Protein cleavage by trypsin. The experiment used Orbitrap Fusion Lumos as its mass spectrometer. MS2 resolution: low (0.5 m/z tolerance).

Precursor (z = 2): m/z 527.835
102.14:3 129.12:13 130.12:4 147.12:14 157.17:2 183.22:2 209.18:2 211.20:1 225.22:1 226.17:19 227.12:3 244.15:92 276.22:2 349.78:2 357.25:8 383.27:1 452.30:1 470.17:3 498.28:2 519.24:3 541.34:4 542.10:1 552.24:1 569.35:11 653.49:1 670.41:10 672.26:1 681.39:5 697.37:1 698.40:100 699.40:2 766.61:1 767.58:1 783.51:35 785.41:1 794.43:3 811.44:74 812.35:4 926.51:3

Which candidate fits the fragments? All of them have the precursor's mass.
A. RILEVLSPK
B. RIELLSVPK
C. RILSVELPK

Best fit: C

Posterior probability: 99%
Annotated peaks: 129.12: a1+ or y1-H2O+, 147.12: y1+, 226.17: y2-H2O+, 244.15: y2+, 357.25: y3+, 383.27: b3+, 452.30: b4-H2O+, 470.17: b4+, 541.34: a5+, 569.35: b5+, 670.41: a6+, 681.39: b6-NH3+, 698.40: b6+, 699.40: b6+ isotope, 783.51: a7+, 794.43: b7-NH3+, 811.44: b7+, 812.35: b7+ isotope